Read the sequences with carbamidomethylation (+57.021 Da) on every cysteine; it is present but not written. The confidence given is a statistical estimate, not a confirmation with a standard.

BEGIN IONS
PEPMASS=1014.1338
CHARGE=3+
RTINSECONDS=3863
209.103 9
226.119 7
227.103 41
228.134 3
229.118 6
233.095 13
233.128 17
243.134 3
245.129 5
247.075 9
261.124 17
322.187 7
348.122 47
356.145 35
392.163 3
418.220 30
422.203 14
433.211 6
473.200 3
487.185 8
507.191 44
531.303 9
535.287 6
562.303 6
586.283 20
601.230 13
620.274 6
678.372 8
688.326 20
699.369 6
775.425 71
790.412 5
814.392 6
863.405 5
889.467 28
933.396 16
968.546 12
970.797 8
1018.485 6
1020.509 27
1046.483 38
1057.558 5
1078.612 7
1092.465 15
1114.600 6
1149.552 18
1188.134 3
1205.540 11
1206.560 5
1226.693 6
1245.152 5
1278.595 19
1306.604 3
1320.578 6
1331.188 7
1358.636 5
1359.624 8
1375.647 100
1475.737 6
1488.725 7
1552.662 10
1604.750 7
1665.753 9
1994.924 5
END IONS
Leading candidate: TMDIGGDKDLPYMDLPEEMNPFLGWR, confident, 99%
Monoisotopic mass: 3039.3817 Da | Mass error: -0.7 ppm | Share of listed intensity explained: 75% | Cleavages seen: 15 of 25 | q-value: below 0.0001
Fragment annotation: 418.22 = y3, 531.30 = y4, 678.37 = y5, 775.43 = y6, 889.47 = y7, 1020.51 = y8, 1149.55 = y9, 1278.60 = y10, 1375.65 = y11, 688.33 = y11++, 1488.73 = y12, 1994.92 = y16, 233.10 = b2, 348.12 = b3, 933.40 = b9, 1046.48 = b10, 1306.60 = b12, 1552.66 = b14, 1665.75 = b15, 1018.49 = a10, 227.10 = int. PE, 228.13 = int. IGG, 229.12 = int. DI, 233.13 = int. PY-CO, 245.13 = int. PF, 247.08 = int. MD, 261.12 = int. PY, 356.15 = int. PEE, 392.16 = int. PYM, 487.19 = int. PEEM, 507.19 = int. PYMD, 601.23 = int. PEEMN, 620.27 = int. PYMDL

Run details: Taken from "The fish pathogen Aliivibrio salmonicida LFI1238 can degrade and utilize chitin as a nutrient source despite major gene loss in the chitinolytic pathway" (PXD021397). The biological source of the sample is Aliivibrio salmonicida LFI1238. Sample conditions: strain: LFI1238; medium: minimal medium with 1% beta-chitin as sole carbon source; time: mid-exponential phase. Protease: trypsin. Measured on Q Exactive (HCD).